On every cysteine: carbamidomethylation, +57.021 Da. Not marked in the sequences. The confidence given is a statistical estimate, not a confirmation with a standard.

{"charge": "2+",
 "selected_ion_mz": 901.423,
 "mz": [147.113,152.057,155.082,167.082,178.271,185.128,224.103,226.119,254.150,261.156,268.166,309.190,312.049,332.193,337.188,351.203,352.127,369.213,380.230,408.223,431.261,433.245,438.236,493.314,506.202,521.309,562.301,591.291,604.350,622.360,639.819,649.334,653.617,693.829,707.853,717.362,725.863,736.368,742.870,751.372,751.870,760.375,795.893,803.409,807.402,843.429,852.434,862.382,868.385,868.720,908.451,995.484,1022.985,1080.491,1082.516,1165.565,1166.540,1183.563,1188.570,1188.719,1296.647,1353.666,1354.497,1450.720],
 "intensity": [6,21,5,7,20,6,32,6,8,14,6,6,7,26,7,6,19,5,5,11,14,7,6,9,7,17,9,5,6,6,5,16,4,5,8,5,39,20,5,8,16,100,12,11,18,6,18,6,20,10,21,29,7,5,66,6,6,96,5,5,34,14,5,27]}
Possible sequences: {"IAS[Phospho]PGLTSSTASSMVANK": "99%"}
PTMs: phosphorylation on S3
Formula: C71H125N20O30PS
Neutral mass: 1800.831 Da
Residues the ladder does not order: I1-A2
Peak assignments: [(147.113, "y1"), (155.082, "int PG"), (185.128, "b2"), (254.150, "b3-H3PO4"), (261.156, "y2"), (268.166, "int PGL"), (332.193, "y3"), (351.203, "b4-H3PO4"), (352.127, "b3"), (369.213, "int PGLT"), (408.223, "b5-H3PO4"), (431.261, "y4"), (506.202, "b5"), (521.309, "b6-H3PO4"), (562.301, "y5"), (622.360, "b7-H3PO4"), (639.819, "y13-H2O 2+"), (649.334, "y6"), (725.863, "y15 2+"), (736.368, "y7"), (760.375, "y16-H3PO4 2+"), (795.893, "y17-H3PO4 2+"), (807.402, "y8"), (852.434, "precursor-H3PO4 2+"), (908.451, "y9"), (1082.516, "y11"), (1166.540, "y12-NH3"), (1183.563, "y12"), (1296.647, "y13"), (1353.666, "y14"), (1450.720, "y15")]

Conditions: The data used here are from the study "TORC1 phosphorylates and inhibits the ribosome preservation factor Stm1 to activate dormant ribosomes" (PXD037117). Species listed for the study: Saccharomyces cerevisiae and Homo sapiens. Experimental condition: extract: phosphopeptides (Fe(III)-IMAC enrichment). The mass spectrometer used for acquisition was Orbitrap Fusion Lumos.